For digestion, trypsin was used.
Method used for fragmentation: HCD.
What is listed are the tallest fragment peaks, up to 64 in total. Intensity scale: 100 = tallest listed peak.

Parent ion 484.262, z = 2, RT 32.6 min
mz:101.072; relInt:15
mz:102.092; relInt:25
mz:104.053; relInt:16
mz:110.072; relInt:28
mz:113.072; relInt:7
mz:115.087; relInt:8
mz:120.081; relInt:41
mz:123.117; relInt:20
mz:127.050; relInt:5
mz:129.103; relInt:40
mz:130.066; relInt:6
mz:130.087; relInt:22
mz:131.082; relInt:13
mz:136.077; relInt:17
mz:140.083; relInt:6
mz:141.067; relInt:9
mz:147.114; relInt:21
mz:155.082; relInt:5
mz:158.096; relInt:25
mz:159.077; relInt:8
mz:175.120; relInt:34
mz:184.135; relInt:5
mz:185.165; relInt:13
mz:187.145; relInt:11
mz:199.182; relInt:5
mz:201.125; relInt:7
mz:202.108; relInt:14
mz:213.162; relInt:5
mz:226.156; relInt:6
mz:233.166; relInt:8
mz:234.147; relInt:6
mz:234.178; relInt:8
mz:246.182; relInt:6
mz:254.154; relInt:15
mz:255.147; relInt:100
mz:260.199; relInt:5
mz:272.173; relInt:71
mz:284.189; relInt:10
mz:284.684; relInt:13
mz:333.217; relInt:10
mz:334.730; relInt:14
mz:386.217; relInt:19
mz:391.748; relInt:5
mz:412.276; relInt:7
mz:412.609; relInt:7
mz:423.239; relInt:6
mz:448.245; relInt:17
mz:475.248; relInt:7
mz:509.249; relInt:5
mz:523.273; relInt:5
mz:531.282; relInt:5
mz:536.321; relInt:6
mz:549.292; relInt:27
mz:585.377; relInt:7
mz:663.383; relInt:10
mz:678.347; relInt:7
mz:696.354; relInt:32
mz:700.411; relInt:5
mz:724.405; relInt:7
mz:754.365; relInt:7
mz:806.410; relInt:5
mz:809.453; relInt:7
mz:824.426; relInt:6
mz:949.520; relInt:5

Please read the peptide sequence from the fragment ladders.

The precursor m/z of 484.262 at charge 2+ translates to a neutral mass of 966.509 Da.

Stepping through the y ions from the C-terminus, beginning from water plus a proton (19.018):
y1 147.114: +128.096 = K
y2 246.182: +99.068 = V
y3 333.217: +87.035 = S
y4 448.245: +115.028 = perhaps D
y5 549.292: +101.047 = T
y6 696.354: +147.062 = F
y7 809.453: +113.099 = L/I
What is left from the last y ion to MH+: 158.06 = a gap that fits A + S, or G + T (order open)

Combined: (158.06 Da)LFT(115.028 Da)SVK. These steps give only the mass of each gap. I and L are not distinguished.

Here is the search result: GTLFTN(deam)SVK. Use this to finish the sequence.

GT accounts for the 158.06 gap (calc. 158.069).
N(deam) accounts for the 115.028 gap (calc. 115.027).
The peptide's calculated mass is 966.502 Da.

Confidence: confident, 99%
Assigned peaks:
- imm. F, 120.081
- y1-H2O, 129.103
- y6, 696.354
- y5, 549.292
- y1-NH3, 130.087
- y1, 147.114
- y4, 448.245
- b3-H2O, 254.154
- a2, 131.082
- y3, 333.217
- b2-H2O, 141.067
- b2, 159.077
- y7, 809.453
- prec-H2O^2, 475.248
- y6-H2O, 678.347
- y2, 246.182
- y5-H2O, 531.282